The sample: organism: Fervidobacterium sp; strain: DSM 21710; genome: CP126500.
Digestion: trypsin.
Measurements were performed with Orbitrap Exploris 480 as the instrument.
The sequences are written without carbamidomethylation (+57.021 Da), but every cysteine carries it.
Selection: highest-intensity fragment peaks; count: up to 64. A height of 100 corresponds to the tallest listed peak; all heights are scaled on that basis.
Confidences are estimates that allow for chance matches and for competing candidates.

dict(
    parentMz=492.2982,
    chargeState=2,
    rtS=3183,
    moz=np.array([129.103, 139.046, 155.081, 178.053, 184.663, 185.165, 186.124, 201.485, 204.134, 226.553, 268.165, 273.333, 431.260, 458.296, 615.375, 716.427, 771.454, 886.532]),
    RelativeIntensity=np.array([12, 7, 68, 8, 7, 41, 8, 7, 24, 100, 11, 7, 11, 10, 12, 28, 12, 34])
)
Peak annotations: 204.134 is y2; 431.260 is y4; 615.375 is y6; 716.427 is y7; 886.532 is y9; 155.081 is b2; 268.165 is b3; 129.103 is y1-18; 186.124 is y2-18
Proposed sequence: PGITALNLGK 99%
Mods: none
Calculated mass: 982.5811 Da
Precursor error: +0.7 ppm
Intensity explained: 51%
Bonds covered: 6 of 9
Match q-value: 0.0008
Observed mass: 982.582 Da
Residues the ladder does not order: A5-L6, N7-L8, G9-K10